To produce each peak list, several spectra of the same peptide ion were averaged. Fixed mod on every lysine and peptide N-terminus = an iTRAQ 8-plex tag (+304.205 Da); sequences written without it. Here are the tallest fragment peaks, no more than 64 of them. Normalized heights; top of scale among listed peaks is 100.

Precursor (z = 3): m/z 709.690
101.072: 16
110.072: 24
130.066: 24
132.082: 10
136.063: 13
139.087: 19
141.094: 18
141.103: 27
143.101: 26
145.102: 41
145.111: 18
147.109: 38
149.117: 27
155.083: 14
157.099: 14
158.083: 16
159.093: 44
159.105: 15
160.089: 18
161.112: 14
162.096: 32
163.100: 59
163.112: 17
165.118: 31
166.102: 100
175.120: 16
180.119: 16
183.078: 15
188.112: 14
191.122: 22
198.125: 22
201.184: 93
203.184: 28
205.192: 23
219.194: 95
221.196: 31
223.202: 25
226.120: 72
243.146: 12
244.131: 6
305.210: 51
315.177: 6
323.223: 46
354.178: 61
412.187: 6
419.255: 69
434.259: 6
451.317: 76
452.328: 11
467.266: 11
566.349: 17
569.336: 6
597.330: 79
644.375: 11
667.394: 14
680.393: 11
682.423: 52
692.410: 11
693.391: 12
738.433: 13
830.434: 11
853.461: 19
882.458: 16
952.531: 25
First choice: NPQGEQTWSN(deam)NDK (0.80); alternatively NPQGEQTWSNN(deam)DK (0.10)
Positional isomers that this scan does not fully resolve.
Protein: Hydrogenase-2 operon protein HybA (hybA, P0AAJ8)
Peak annotations, taking the likeliest candidate:
101.072	imm(Q)
159.093	imm(W)
305.210	tag ion
419.255	b(1)
451.317	y(1)
452.328	y(1) isotope
566.349	y(2)
644.375	b(3)
680.393	y(3)
830.434	b(5)
882.458	y(5)

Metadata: organism=Escherichia coli. Precursor fragmentation: HCD.